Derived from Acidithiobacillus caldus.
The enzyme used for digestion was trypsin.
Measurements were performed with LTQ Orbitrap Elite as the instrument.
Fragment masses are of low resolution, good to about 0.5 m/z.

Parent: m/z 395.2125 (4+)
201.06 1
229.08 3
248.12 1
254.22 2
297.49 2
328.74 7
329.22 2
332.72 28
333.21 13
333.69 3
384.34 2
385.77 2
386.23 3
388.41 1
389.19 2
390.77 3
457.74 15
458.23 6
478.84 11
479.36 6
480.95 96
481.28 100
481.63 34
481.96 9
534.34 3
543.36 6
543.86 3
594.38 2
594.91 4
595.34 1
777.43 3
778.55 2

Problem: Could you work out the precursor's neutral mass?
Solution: 1576.821 Da, which is the difference m/z − 1.00728 multiplied by 4.

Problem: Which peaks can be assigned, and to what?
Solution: y5^2 = 332.72, y8^2 +APE = 481.28, b8^2 = 457.74, b7-H2O^2 = 384.34

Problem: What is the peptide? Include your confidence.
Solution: HPRPEAPEIGRYR [confident, 98%]

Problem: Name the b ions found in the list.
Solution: b8.

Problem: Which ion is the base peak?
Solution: mz=481.28; ion=y8^2; description=the last 8 residues (APEIGRYR), charge 2+

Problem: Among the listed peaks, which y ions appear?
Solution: y5 and y8.

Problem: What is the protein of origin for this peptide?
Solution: Uncharacterized protein (BAE27_07920, A0A1E7YMT3), residues 126 to 138.